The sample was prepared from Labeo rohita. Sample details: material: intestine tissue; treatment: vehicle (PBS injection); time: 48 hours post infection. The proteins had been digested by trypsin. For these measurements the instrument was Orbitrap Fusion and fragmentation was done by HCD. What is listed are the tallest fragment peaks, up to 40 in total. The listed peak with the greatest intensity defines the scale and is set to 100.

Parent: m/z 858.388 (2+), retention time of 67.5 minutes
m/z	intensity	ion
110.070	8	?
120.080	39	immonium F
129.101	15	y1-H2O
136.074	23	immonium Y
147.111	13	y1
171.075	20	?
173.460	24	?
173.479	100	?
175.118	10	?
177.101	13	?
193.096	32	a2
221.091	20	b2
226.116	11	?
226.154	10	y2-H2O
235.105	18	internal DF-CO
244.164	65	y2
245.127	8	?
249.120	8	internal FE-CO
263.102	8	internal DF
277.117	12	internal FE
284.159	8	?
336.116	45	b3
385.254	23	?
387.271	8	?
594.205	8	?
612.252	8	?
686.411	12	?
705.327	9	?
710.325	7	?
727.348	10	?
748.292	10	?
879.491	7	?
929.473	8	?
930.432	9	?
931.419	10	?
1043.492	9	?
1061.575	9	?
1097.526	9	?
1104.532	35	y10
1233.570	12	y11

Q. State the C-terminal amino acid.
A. K, that is, lysine.

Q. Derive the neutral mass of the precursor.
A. (m/z − 1.00728) × 2 = 1714.761 Da.

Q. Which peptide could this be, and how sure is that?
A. GYDFESDTDTEVIPK - firm